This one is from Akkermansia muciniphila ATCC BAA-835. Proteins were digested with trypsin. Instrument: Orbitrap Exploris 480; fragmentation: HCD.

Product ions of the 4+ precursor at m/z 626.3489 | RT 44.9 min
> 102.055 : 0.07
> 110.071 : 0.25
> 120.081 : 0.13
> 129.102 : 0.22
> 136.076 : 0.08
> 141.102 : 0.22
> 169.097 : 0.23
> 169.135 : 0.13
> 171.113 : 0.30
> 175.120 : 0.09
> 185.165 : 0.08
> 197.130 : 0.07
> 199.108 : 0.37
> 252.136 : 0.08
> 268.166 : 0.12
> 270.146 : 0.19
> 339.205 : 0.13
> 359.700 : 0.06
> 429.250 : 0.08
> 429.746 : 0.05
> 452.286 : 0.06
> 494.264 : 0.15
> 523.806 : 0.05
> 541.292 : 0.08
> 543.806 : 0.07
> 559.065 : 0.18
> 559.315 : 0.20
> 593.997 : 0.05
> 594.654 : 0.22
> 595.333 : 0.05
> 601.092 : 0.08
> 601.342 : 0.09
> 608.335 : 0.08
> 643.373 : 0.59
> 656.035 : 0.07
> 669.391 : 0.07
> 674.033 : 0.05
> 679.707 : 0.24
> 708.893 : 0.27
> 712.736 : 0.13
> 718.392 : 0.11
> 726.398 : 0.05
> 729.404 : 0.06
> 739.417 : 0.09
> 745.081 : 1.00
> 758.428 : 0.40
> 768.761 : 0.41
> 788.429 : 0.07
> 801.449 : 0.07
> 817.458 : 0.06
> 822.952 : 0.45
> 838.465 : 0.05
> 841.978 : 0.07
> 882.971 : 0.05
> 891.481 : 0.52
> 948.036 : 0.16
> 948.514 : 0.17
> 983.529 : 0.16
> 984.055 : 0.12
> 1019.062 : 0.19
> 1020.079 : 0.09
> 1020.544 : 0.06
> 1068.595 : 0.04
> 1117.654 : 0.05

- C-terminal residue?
  Arginine [R].

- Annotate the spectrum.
  y1 175.12, y8++ 523.81, y9 1117.65, y11++ 643.37, y11+++ 429.25, y12++ 708.89, y13++ 758.43, y14++ 822.95, y15++ 891.48, y15+++ 594.65, y16++ 948.04, y17++ 983.53, y17+++ 656.04, y18++ 1019.06, y18+++ 679.71, y19++ 1068.60, y19+++ 712.74, y20+++ 745.08, y20++++ 559.07, y21+++ 768.76, b2 199.11, b3 270.15, b7 608.34, b9++ 429.75, b10++ 494.26, b11++ 543.81, y15-NH3++ 882.97, b3-H2O 252.14, a2 171.11, internal PA-CO 141.10, internal PA 169.10, internal PV-CO 169.14, internal PV 197.13, internal APV 268.17, internal APVA 339.21, internal PVAAL 452.29, imm. E 102.06, imm. H 110.07, imm. F 120.08, y20++++ isotope 559.32

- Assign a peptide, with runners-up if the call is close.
  TPAPVAALHEVMPAAFNELVRIR
Confidence: 99%